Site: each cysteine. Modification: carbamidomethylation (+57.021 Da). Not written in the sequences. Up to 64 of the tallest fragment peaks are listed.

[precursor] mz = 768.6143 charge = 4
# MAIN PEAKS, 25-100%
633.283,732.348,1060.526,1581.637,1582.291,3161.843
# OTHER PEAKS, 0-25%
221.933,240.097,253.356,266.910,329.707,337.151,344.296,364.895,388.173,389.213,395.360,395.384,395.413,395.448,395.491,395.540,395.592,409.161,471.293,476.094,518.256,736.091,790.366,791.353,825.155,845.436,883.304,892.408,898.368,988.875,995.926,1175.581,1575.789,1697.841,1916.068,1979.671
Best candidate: ENKPSDKPNTEEVNTAEQSQLVDEVDR (60%); alternatively anything else (40%)
Observed mass: 3070.428 Da
Peak assignments:
389.21	y3
518.26	y4
633.28	y5
732.35	y6
845.44	y7
1060.53	y9

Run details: This one is from Schistosoma mansoni. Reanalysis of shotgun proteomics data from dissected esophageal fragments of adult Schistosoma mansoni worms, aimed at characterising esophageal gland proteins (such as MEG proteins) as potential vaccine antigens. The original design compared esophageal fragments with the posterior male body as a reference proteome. Proteins were cut into peptides with trypsin. Measured on Q Exactive HF.